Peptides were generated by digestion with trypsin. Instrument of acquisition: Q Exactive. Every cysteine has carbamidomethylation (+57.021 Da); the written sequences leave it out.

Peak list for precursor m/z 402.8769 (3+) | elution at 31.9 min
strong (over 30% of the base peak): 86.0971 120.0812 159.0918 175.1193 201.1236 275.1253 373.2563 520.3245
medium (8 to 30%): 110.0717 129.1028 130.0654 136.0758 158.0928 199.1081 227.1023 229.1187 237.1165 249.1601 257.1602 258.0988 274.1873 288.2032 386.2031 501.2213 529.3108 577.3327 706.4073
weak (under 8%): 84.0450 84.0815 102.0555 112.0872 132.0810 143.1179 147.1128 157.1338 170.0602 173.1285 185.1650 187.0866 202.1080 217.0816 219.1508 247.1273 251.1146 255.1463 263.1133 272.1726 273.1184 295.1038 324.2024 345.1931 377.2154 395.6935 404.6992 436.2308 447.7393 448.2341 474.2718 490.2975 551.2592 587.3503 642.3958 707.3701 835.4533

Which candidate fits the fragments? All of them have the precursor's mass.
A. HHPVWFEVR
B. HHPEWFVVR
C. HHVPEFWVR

Pick B, HHPEWFVVR. b and y ion matches: 4 for A, 9 for B and 3 for C.

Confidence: 0.99
Annotated peaks: 84.0450 is E-H2O immonium, 102.0555 is E immonium, 110.0717 is H immonium, 112.0872 is R-NH3 immonium, 120.0812 is F immonium, 158.0928 is y1-NH3+, 159.0918 is W immonium, 175.1193 is y1+, 199.1081 is PE-CO internal, 227.1023 is PE internal, 247.1273 is a2+, 251.1146 is b4++, 257.1602 is y2-NH3+, 274.1873 is y2+, 275.1253 is b2+, 345.1931 is y5-NH3++, 373.2563 is y3+, 501.2213 is b4+, 520.3245 is y4+, 706.4073 is y5+, 835.4533 is y6+